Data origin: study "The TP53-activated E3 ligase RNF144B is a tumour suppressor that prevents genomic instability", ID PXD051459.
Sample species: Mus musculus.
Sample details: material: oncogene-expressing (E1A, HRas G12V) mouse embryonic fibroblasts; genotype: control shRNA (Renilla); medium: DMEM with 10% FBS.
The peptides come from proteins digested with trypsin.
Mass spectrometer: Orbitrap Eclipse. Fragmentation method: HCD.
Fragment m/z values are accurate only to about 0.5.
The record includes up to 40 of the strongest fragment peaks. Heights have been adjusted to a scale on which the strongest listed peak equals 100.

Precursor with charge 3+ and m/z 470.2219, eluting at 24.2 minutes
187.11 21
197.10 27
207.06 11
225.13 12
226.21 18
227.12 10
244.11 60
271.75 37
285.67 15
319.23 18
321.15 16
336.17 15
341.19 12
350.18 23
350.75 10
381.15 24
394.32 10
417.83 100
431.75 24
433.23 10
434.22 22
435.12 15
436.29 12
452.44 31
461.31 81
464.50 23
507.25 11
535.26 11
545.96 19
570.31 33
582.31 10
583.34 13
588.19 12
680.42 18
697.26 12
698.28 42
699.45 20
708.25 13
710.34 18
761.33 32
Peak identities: 319.23 y3; 434.22 y4; 710.34 y6; 433.23 b3; 570.31 b4; 285.67 b4²⁺; 350.18 b5²⁺; 431.75 b6²⁺; 545.96 b8²⁺; 244.11 y2-H2O; 341.19 b5-H2O²⁺; 464.50 p-H2O³⁺
Ranked matches:
- ERFHEYLDGDK, 0.99
Mods: none | Intensity explained: 30% | Bonds covered: 6 of 10 | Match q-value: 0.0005 | Taxon: Mus musculus | Order not fixed by the main ion series: E1-F3, G9-K11